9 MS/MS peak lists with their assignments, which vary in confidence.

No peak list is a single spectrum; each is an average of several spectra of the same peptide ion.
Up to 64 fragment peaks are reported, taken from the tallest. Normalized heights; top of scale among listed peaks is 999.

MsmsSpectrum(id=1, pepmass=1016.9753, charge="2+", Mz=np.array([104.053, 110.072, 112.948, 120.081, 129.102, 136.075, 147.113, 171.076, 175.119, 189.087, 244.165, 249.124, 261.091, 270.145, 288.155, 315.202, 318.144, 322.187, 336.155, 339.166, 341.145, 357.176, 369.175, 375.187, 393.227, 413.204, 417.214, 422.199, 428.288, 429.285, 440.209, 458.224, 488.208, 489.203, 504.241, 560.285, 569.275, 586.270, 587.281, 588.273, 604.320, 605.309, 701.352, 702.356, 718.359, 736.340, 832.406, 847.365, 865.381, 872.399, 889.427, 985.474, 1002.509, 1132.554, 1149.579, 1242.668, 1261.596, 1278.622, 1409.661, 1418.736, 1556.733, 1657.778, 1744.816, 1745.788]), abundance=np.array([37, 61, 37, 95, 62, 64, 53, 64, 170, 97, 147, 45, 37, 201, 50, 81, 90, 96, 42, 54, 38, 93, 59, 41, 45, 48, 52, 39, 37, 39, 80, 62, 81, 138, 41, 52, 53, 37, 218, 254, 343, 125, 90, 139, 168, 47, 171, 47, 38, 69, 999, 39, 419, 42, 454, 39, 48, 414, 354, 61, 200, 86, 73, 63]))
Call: TSVSTFMEFIGN[Deamidated]NPNAFR
Est. probability: 0.90
Protein: HTH-type transcriptional repressor FabR (fabR, P0ACU5); Location: 109-126; Taxon: Escherichia coli; Stretches of unproven order: T1-S2, T5-N12, P14-N15
Ions assigned: 175.119 y1, 322.187 y2, 393.227 y3, 604.320 y5, 718.359 y6, 1745.788 y15, 189.087 b2, 288.155 b3, 375.187 b4, 1261.596 y11-H2O, 171.076 b2-H2O, 270.145 b3-H2O, 357.176 b4-H2O, 458.224 b5-H2O, 865.381 b8-H2O, 318.144 STF-H2O internal, 336.155 STF internal, 104.053 imm M, 120.081 imm F

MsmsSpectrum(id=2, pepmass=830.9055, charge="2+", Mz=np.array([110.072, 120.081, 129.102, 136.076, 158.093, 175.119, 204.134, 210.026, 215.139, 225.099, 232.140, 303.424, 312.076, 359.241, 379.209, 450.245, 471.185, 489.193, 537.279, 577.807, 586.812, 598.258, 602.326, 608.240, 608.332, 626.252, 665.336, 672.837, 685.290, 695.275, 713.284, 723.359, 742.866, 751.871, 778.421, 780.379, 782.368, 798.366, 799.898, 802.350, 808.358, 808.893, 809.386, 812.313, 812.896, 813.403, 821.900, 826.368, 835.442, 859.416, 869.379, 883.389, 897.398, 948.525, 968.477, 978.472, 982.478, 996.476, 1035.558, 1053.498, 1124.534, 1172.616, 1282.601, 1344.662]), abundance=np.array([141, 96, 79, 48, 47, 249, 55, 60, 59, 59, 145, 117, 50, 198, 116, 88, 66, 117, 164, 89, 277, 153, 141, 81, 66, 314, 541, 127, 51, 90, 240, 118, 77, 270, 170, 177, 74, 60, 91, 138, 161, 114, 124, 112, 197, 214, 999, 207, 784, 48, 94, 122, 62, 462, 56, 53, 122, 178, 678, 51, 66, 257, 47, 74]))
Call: TGGTGDHSLGLGASAFGR
Est. probability: 0.99
Stretches of unproven order: G5-D6
Ions assigned: 175.119 y1, 232.140 y2, 379.209 y3, 450.245 y4, 537.279 y5, 665.336 y7, 778.421 y8, 835.442 y9, 948.525 y10, 1035.558 y11, 1172.616 y12, 586.812 y12^2, 1344.662 y14, 672.837 y14^2, 723.359 y15^2, 751.871 y16^2, 780.379 y17^2, 489.193 b6, 626.252 b7, 713.284 b8, 826.368 b9, 883.389 b10, 996.476 b11, 1053.498 b12, 1124.534 b13, 1282.601 b15, 158.093 y1-NH3, 577.807 y12-H2O^2, 742.866 y16-H2O^2, 471.185 b6-H2O, 608.240 b7-H2O, 695.275 b8-H2O, 808.358 b9-H2O, 978.472 b11-H2O, 598.258 a7, 685.290 a8, 798.366 a9, 968.477 a11, 821.900 precursor-H2O^2, 225.099 HS internal, 110.072 imm H, 120.081 imm F

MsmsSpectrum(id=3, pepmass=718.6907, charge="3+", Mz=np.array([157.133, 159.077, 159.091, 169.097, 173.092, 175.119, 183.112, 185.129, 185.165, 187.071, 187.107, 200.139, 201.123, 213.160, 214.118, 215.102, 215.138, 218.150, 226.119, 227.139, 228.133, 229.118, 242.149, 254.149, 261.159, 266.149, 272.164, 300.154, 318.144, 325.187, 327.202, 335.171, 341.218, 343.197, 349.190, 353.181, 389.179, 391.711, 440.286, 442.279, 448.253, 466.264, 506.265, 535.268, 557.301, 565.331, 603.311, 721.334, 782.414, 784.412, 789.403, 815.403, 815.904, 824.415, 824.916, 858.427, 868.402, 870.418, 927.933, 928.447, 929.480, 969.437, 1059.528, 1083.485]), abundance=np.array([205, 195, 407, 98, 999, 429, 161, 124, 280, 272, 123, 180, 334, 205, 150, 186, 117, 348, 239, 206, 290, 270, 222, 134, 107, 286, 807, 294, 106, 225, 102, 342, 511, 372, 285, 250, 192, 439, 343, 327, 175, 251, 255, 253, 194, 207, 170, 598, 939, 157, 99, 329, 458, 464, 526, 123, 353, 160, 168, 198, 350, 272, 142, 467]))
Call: TAVAYPPASLVN[Deamidated]TFGEWMAK
Est. probability: 0.99
Protein: 2,3-bisphosphoglycerate-independent phosphoglycerate mutase (gpmI, P37689); Location: 304-323; Taxon: Escherichia coli; Stretches of unproven order: T1-A2, P7-S9, L10-N12, G15-E16, A19-K20
Ions assigned: 218.150 y2, 349.190 y3, 535.268 y4, 721.334 y6, 868.402 y7, 969.437 y8, 824.916 y15^2, 173.092 b2, 272.164 b3, 343.197 b4, 506.265 b5, 603.311 b6, 858.427 b9, 200.139 y2-H2O, 201.123 y2-NH3, 815.904 y15-H2O^2, 254.149 b3-H2O, 325.187 b4-H2O, 242.149 AVA internal, 266.149 PPA internal, 353.181 PPAS internal, 466.264 PPASL internal, 565.331 PPASLV internal, 159.091 imm W

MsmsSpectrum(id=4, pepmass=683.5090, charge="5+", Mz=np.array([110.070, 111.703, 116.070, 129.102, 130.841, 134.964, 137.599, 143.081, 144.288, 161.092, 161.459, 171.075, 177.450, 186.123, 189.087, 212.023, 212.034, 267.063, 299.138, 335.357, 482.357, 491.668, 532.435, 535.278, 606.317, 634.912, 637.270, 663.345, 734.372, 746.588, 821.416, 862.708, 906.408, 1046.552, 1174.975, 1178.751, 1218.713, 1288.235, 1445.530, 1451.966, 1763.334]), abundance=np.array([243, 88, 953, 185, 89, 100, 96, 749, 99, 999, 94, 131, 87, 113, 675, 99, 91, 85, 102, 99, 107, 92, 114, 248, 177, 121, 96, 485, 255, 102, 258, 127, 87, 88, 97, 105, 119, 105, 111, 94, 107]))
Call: STSDDIHNTTATGKC[Carbamidomethyl]PFHQGGHDQSAGAGTTTR
Est. probability: 0.60
Ions assigned: 535.278 y5, 606.317 y6, 663.345 y7, 734.372 y8, 821.416 y9, 189.087 b2, 171.075 b2-H2O, 161.092 a2, 186.123 GK internal, 110.070 imm H

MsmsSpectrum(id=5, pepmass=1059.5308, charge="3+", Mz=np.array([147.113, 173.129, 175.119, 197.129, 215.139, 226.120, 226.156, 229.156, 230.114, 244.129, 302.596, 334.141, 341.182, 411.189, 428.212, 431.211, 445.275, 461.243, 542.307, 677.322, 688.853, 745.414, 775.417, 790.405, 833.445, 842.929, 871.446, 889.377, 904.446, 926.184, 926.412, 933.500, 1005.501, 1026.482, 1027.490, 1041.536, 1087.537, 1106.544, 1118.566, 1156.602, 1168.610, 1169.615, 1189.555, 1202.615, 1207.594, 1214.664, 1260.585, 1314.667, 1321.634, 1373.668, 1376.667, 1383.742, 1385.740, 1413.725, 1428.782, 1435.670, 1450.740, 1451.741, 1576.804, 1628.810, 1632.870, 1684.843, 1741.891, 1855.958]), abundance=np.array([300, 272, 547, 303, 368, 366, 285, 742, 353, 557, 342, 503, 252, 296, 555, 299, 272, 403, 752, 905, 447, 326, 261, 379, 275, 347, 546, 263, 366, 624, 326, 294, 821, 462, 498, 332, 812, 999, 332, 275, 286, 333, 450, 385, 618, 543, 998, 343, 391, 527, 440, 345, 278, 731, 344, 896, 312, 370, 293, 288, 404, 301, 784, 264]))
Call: SSLGAIQN[Deamidated]RLDSAVTNLNNTTTNLSEAQSR
Est. probability: 0.99
Stretches of unproven order: S1-Q7, N8-D11, S12-A13, T15-N16, S25-E26, A27-S29
Ions assigned: 175.119 y1, 461.243 y4, 677.322 y6, 790.405 y7, 904.446 y8, 1005.501 y9, 1106.544 y10, 1207.594 y11, 1321.634 y12, 1435.670 y13, 1260.585 y23^2, 1156.602 b11, 1314.667 b13, 1413.725 b14, 1628.810 b16, 1741.891 b17, 871.446 b17^2, 1855.958 b18, 1189.555 y11-H2O, 1027.490 b20-NH3^2, 1385.740 a14, 428.212 AIQN[Deamidated] internal

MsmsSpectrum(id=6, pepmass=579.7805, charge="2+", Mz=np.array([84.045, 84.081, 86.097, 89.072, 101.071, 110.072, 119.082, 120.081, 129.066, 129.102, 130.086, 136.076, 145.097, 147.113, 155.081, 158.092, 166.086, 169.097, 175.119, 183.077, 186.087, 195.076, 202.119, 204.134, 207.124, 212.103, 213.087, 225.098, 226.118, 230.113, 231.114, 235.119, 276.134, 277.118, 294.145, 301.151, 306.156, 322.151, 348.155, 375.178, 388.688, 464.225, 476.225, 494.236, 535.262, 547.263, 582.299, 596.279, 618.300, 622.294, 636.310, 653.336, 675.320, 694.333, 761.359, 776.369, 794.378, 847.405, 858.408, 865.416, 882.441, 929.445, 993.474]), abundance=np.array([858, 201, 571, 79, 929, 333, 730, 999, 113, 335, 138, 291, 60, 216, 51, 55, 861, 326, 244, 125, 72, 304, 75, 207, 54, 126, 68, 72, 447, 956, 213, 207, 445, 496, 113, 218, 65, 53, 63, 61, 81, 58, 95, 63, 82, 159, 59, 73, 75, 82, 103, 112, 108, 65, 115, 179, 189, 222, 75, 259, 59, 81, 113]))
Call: TQAPHSATAQF
Est. probability: 0.99
Protein: Peptidyl-prolyl cis-trans isomerase B (ppiB, P23869); Location: 88-98; Taxon: Escherichia coli; Stretches of unproven order: T1-Q2, A7-T8
Ions assigned: 166.086 y1, 294.145 y2, 761.359 y7, 858.408 y8, 929.445 y9, 230.113 b2, 301.151 b3, 535.262 b5, 622.294 b6, 794.378 b8, 865.416 b9, 993.474 b10, 276.134 y2-H2O, 277.118 y2-NH3, 348.155 y3-NH3, 212.103 b2-H2O, 213.087 b2-NH3, 675.320 b7-H2O, 776.369 b8-H2O, 388.688 b8-H2O^2, 847.405 b9-H2O, 202.119 a2, 169.097 AP internal, 207.124 PH-CO internal, 225.098 HS internal, 235.119 PH internal, 306.156 APH internal, 322.151 PHS internal, 494.236 PHSAT internal, 84.045 imm Q-NH3, 101.071 imm Q, 110.072 imm H, 120.081 imm F, 231.114 b2 M+1

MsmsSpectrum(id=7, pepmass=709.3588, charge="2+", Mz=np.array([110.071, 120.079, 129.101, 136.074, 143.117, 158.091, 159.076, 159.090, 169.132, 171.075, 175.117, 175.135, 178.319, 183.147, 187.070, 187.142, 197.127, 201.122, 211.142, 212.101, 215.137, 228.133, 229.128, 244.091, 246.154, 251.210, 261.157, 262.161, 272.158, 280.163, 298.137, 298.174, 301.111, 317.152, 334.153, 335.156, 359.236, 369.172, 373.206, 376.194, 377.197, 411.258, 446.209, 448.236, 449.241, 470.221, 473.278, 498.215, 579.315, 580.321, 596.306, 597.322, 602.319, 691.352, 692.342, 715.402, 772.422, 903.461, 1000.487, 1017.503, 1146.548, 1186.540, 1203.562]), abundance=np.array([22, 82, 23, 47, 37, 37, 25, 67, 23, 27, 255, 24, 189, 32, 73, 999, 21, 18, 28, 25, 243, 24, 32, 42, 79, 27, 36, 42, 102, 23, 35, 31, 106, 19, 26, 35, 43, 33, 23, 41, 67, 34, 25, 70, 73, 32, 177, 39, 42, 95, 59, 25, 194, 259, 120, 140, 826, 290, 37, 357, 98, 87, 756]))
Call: TLGENMGLENLAR
Est. probability: 0.99
Protein: Transcription termination factor Rho (rho, P0AG30); Location: 16-28; Taxon: Escherichia coli; Stretches of unproven order: T1-L2
Ions assigned: 175.117 y1, 246.154 y2, 359.236 y3, 473.278 y4, 602.319 y5, 715.402 y6, 772.422 y7, 903.461 y8, 1017.503 y9, 1146.548 y10, 1203.562 y11, 215.137 b2, 272.158 b3, 158.091 y1-NH3, 229.128 y2-NH3, 1186.540 y11-NH3, 197.127 b2-H2O, 498.215 b5-NH3, 187.142 a2, 159.076 GE-CO internal, 187.070 GE internal, 228.133 NL internal, 244.091 EN internal, 301.111 GEN internal

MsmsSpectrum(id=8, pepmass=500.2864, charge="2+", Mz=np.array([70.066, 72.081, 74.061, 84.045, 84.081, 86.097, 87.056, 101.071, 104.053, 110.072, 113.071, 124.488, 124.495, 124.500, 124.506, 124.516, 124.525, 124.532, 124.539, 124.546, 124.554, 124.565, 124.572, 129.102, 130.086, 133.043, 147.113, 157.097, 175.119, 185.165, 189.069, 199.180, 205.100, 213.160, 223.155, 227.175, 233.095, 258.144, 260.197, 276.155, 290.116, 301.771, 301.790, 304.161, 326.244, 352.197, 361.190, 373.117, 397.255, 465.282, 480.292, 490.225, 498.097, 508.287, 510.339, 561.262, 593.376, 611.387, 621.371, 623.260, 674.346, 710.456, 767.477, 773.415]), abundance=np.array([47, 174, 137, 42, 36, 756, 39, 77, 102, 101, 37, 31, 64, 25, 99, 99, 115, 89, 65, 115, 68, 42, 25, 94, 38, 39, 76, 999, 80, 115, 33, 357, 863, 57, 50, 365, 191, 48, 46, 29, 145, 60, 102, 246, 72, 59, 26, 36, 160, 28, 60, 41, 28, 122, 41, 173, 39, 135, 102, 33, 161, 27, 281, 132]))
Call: TMGVTLHLK
Est. probability: 0.99
Protein: Histidine biosynthesis bifunctional protein HisB (hisB, P06987); Location: 308-316; Taxon: Escherichia coli; Stretches of unproven order: T1-M2
Ions assigned: 147.113 y1, 260.197 y2, 397.255 y3, 510.339 y4, 611.387 y5, 710.456 y6, 767.477 y7, 233.095 b2, 290.116 b3, 129.102 y1-H2O, 130.086 y1-NH3, 593.376 y5-H2O, 74.061 a1, 205.100 a2, 157.097 GV internal, 189.069 MG internal, 258.144 GVT internal, 352.197 TLH internal, 465.282 TLHL internal, 72.081 imm V, 84.081 imm K-NH3, 86.097 imm L/I, 104.053 imm M, 110.072 imm H

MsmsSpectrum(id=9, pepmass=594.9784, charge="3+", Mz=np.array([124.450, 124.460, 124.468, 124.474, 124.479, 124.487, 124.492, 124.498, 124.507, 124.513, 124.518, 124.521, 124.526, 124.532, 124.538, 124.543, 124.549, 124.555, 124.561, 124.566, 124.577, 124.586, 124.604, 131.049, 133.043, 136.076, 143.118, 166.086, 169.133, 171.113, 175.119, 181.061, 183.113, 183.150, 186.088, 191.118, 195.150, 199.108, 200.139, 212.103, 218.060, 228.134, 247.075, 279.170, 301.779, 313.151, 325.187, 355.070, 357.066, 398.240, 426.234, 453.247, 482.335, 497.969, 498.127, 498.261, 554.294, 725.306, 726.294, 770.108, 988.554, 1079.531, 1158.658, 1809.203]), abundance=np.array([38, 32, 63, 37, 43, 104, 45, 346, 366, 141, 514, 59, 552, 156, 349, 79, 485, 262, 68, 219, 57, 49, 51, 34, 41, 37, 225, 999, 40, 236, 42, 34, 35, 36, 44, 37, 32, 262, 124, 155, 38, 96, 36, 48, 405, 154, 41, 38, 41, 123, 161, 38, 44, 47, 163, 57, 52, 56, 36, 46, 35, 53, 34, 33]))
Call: TPNIQIIHAGLEC[Carbamidomethyl]GLF
Est. probability: 0.99
Protein: Cytosol non-specific dipeptidase (pepD, P15288); Location: 422-437; Taxon: Escherichia coli; Stretches of unproven order: T1-P2, I6-A9, G10-L11, E12-G14
Ions assigned: 166.086 y1, 279.170 y2, 199.108 b2, 313.151 b3, 426.234 b4, 554.294 b5, 988.554 b9, 1158.658 b11, 171.113 a2, 398.240 a4, 325.187 PNI internal, 453.247 PNIQ internal, 133.043 imm C(cam)

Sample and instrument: The biological material was derived from Escherichia coli. How were the ions fragmented? By HCD.